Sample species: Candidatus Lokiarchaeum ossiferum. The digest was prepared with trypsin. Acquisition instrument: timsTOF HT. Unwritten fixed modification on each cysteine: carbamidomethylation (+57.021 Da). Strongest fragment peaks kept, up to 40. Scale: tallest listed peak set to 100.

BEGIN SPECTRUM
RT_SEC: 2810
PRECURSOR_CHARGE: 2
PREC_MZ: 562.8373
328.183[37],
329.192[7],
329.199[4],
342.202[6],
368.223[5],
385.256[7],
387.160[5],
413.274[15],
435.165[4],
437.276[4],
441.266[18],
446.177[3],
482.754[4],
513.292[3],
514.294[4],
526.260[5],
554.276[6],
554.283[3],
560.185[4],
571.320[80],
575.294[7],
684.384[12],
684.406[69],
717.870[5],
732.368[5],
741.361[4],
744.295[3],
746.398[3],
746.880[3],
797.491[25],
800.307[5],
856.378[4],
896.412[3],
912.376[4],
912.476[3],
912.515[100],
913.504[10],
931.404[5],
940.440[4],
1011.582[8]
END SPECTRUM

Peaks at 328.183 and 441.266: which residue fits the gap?
They sit 113.083 apart, and that matches leucine or isoleucine (L/I) (residue mass 113.084).

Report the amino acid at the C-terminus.
Arginine, written R.

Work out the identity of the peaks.
385.256 y(3), 514.294 y(4), 571.320 y(5), 684.406 y(6), 797.491 y(7), 912.515 y(8), 1011.582 y(9), 328.183 b(3), 441.266 b(4), 368.223 y(3)-NH3, 554.283 y(5)-NH3, 413.274 a(4), 342.202 DII internal

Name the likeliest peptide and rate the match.
IVDIIGEPLR (confidence 99%)

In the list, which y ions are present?
y3, y4, y5, y6, y7, y8 and y9.

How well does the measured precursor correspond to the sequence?
Calculation gives m/z 562.8373, hence an error of -0.1 ppm.

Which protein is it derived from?
Glucose import ATP-binding protein GlcV (NEF87_000727, A0ABY6HNI6), residues 125 to 134.

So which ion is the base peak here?
The peak at m/z 912.515 comes from y(8), that is, the last 8 residues (DIIGEPLR), charge 1+.